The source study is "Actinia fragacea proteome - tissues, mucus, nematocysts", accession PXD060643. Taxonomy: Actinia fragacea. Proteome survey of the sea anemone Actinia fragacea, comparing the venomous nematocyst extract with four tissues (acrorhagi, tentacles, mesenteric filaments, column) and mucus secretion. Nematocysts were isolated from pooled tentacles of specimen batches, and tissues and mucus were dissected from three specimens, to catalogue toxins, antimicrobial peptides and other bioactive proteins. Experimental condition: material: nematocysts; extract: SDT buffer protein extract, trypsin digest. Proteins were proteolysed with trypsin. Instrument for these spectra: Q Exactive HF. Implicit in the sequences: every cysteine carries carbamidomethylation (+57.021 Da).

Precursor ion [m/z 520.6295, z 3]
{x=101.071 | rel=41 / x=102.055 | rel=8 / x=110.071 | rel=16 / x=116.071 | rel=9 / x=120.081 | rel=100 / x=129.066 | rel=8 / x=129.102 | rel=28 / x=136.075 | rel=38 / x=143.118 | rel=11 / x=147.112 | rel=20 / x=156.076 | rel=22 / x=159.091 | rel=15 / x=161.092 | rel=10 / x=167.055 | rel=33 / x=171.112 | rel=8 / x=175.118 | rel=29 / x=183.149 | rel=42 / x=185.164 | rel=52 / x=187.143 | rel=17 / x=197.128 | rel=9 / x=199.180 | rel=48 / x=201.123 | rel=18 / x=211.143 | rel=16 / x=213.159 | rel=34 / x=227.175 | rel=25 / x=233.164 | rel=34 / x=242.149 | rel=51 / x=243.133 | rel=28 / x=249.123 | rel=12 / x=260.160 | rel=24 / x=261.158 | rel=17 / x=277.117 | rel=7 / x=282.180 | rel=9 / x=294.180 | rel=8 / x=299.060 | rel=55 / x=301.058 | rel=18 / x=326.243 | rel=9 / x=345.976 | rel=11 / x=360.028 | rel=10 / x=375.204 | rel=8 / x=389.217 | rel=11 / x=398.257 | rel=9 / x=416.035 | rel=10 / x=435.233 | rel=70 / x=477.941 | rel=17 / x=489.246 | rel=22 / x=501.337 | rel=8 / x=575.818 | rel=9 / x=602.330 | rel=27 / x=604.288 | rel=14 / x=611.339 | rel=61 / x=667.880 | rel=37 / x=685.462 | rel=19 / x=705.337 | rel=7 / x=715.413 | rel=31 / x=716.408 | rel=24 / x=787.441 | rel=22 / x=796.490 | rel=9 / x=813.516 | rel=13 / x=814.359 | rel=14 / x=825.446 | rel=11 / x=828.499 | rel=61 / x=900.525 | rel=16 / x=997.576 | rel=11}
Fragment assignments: [(175.118, "y1 +R"), (435.233, "y3 +PY"), (575.818, "y9++"), (611.339, "y10++ +A"), (667.880, "y11++ +L"), (716.408, "y12++ +P"), (477.941, "y12+++"), (129.066, "b2 +GA"), (602.330, "y10-H2O++"), (101.071, "a2"), (282.180, "int(APL)"), (120.081, "F immonium"), (136.075, "Y immonium")]
Assignment: GAPLAVVVFRDPYR - 90%
Molecular formula: C73H114N20O18; Mass error: +3.0 ppm; Explained intensity: 32%; Cleavages seen: 6 of 13; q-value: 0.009; From protein: Large ribosomal subunit protein uL2 (LOC116300781, A0A6P8IFR2); Position in protein: 55-68; Precursor neutral mass: 1558.867 Da
Probable second peptide in the scan: VIILIGGPMK, 2+, precursor 520.83. Ions: y1 147.112, b2 213.159, b3 326.243, y3 375.204, y5 489.246, y7 715.413, y8 828.499